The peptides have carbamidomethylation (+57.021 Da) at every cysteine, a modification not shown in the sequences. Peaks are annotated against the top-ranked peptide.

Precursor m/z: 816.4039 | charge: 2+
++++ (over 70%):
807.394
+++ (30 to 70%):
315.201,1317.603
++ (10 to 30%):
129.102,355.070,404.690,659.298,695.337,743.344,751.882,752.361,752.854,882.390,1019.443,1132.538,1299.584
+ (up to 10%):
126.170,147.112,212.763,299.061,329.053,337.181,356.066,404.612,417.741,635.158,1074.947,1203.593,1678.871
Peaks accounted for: 147.112 y1 +K, 315.201 y3 +PA, 882.390 y8, 1019.443 y9 +H, 1132.538 y10 +L, 695.337 y12++ +KE, 751.882 y13++ +I, 1317.603 b11, 659.298 b11++, 743.344 b13++ +PA, 129.102 y1-H2O, 1299.584 b11-H2O, 807.394 parent-H2O++
Candidate: EIKELHSNTQDPAK with a sodium ion in place of a proton (+21.982 Da); the site is not settled
P(correct): 90%
Source protein: Sucrase-isomaltase, intestinal (Mgam, A0A571BF69)
Position in protein: 3160-3173

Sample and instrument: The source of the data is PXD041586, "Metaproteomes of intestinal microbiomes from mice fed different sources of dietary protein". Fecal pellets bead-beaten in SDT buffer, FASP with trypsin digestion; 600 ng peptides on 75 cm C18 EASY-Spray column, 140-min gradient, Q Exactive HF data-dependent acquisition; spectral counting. Experimental condition: strain: C57BL/6J; material: feces; treatment: 20% casein protein diet. Peptides were generated by digestion with trypsin. Spectra were acquired by HCD fragmentation; the instrument was Q Exactive HF.